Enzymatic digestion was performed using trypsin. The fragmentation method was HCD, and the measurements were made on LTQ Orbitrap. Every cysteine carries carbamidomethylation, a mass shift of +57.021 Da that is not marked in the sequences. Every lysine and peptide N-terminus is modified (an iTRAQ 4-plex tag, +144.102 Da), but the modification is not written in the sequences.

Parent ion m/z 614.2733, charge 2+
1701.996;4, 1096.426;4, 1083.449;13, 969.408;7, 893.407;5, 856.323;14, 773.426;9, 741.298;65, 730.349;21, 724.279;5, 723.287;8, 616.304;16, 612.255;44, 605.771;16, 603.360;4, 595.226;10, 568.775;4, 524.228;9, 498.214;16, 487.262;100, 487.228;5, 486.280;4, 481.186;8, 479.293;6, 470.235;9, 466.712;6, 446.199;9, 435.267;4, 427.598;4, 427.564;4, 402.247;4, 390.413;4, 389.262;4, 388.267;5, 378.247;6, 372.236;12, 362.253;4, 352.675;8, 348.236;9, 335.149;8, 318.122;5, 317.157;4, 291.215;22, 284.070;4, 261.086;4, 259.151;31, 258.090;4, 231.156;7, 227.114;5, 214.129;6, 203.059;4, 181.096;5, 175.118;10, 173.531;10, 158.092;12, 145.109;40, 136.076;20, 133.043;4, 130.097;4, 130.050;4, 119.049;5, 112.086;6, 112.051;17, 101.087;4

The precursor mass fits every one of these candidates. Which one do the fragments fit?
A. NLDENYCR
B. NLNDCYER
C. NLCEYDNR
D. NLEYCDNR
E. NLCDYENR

Selected: A, NLDENYCR.

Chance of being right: 90%
Fragment assignments:
b3: 487.262
y5: 741.298
y4: 612.255
intact tag: 145.109
b1: 259.151
b5: 730.349
imm. Y: 136.076
precursor-NH3++: 605.771
y3: 498.214
b4: 616.304
y6: 856.323
y1-NH3: 158.092
b2: 372.236
y4-NH3: 595.226
y1: 175.118
b3-NH3: 470.235
y2: 335.149
y5-H2O: 723.287
y3-NH3: 481.186
y7: 969.408
a1: 231.156
imm. R-NH3: 112.086
y2-NH3: 318.122
b6: 893.407
imm. C(cam): 133.043